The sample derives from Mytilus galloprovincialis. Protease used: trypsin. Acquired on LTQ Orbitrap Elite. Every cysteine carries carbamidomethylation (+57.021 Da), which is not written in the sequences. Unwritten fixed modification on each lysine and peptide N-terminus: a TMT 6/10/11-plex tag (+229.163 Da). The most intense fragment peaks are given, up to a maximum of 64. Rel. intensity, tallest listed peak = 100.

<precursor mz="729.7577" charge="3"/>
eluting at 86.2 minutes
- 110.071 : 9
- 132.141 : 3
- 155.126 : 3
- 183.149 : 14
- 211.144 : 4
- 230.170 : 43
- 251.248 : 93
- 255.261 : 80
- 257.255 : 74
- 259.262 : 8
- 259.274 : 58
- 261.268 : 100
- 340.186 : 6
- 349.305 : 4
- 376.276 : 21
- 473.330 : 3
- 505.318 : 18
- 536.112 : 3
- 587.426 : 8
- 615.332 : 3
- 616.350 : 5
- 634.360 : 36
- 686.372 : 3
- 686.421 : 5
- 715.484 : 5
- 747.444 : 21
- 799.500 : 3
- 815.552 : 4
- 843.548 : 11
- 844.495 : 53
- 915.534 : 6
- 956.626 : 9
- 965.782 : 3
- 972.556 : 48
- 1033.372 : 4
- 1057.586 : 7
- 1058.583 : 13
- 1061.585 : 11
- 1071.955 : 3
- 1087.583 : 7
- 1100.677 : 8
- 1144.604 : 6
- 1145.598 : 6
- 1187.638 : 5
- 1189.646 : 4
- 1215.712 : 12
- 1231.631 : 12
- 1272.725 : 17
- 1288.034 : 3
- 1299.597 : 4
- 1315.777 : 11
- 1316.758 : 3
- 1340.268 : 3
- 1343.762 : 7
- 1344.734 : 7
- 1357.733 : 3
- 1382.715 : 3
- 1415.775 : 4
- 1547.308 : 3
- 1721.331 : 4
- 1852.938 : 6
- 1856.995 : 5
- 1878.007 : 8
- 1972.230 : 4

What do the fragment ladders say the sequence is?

Precursor record: m/z 729.7577 | charge 3+ | neutral mass 2186.251 Da.

In the y series, reading runs from the C-terminus and begins at water plus a proton (19.018):
y1 376.276: +357.258 = K(+229.16)
y2 505.318: +129.042 = E
y3 634.360: +129.042 = E
y4 747.444: +113.084 = L/I
y5 844.495: +97.051 = P
y6 915.534: +71.039 = A
y7 972.556: +57.022 = G
y8 1087.583: +115.027 = a gap consistent with D
y9 1144.604: +57.021 = G
y10 1231.631: +87.027 = S
y11 1344.734: +113.103 = L/I
From: last y ion; to: whole peptide (MH+); difference: 842.52 = an unassigned stretch

Reading the b ions from the N-terminus, with a proton (1.007) as the start:
b1 587.426: +586.419 = K(+229.16) with the terminal +229.16
b2 715.484: +128.058 = Q
b3 843.548: +128.064 = Q
b4 956.626: +113.078 = L/I
b6 1100.677: +144.051 = a gap that could be G + S
b7 1215.712: +115.035 = a gap consistent with D
b8 1272.725: +57.013 = G
b9 1343.762: +71.037 = A

That gives KQQLSG[gap 115.035]GAPLEEK; these steps do not settle the rest. L is written for L/I.

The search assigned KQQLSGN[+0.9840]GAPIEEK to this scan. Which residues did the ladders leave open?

115.035: N[+0.9840], 115.027 by calculation
Whole peptide: calculated 2186.252 Da, measured 2186.251.

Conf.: firm, 99%
Fragment annotation: 230.170 [whole tag], 340.186 [internal PIE], 376.276 [y1], 505.318 [y2], 587.426 [b1], 616.350 [y3-H2O], 634.360 [y3], 715.484 [b2], 747.444 [y4], 815.552 [a3], 843.548 [b3], 844.495 [y5], 915.534 [y6], 956.626 [b4], 972.556 [y7], 1087.583 [y8], 1100.677 [b6], 1144.604 [y9], 1145.598 [y9 isotope], 1215.712 [b7], 1231.631 [y10], 1272.725 [b8], 1315.777 [a9], 1343.762 [b9], 1344.734 [y11]